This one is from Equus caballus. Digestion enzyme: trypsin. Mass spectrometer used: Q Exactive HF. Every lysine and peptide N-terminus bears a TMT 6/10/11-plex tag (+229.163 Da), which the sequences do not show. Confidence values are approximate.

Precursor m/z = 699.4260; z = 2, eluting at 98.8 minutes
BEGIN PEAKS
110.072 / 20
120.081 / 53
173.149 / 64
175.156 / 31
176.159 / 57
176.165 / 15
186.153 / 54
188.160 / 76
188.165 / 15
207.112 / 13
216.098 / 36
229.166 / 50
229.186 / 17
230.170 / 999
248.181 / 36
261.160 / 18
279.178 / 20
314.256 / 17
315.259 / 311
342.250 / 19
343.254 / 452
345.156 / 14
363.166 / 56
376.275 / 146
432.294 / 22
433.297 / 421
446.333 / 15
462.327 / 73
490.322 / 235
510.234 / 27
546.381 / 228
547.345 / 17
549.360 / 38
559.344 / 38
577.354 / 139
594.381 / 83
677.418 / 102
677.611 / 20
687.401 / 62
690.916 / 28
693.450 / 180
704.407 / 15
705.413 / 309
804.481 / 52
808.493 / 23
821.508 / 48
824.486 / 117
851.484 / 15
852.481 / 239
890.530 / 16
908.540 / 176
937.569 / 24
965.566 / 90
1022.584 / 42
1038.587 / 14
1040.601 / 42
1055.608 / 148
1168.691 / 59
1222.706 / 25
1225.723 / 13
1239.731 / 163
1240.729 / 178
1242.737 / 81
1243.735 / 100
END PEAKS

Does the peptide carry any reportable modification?
None.

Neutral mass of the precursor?
With 1.00728 as the proton mass, (m/z − 1.00728) × 2 = 1396.837 Da.

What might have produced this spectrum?
LFSQFLGK
How sure: 99%

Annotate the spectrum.
y1 376.275
y2 433.297
y3 546.381
y4 693.450
y5 821.508
y6 908.540
y7 1055.608
b1 343.254
b2 490.322
b3 577.354
b4 705.413
b5 852.481
b6 965.566
b7 1022.584
y5-17 804.481
y6-18 890.530
y7-17 1038.587
b3-18 559.344
b4-18 687.401
a1 315.259
a2 462.327
a3 549.360
a4 677.418
a5 824.486
a6 937.569
parent-17^2 690.916
int. SQ 216.098
int. FL 261.160
int. FSQ-18 345.156
int. FSQ 363.166
int. FSQF 510.234
F immonium 120.081
cleaved tag 230.170